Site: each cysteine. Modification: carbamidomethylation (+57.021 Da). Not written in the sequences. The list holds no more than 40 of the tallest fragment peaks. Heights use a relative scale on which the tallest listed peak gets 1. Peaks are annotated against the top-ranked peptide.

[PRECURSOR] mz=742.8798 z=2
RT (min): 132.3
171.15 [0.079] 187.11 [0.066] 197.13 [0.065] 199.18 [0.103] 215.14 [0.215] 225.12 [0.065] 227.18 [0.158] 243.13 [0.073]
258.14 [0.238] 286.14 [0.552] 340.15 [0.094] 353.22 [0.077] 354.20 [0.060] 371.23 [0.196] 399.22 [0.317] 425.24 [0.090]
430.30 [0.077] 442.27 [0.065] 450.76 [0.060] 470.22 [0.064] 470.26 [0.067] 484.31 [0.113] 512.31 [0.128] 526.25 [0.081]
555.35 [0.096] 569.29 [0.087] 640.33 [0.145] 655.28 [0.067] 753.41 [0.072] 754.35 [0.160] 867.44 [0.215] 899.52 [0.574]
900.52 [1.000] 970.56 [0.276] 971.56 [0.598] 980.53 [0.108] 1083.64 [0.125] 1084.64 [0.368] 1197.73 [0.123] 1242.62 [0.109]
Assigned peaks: y4 = 526.25, y6 = 754.35, y7 = 867.44, y8 = 980.53, y10 = 1242.62, b2 = 243.13, y2-H2O = 258.14, b2-H2O = 225.12, b3-H2O = 340.15, a2 = 215.14
Potential peptides:
1. EIDFLIVESYEK - 99%
Mods: none
Elemental formula: C69H105N13O23
Calculated mass: 1483.7446 Da
Error: +0.3 ppm
Bonds covered: 5 of 11
Protein: GDP-mannose:di-myo-inositol-1,3'-phosphate beta-1,2-mannosyltransferase (mds, O67214)
Location: 84-95
Species: Aquifex aeolicus

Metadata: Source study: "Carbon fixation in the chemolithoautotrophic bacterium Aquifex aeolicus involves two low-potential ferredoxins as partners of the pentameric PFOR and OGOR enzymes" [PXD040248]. Sample from Aquifex aeolicus. Sample details: strain: VF5; material: cells; medium: SME mineral medium with H2/CO2 and thiosulfate; time: late exponential phase; extract: soluble fraction. The peptides come from proteins digested with trypsin. Run on Q Exactive, fragmented with HCD.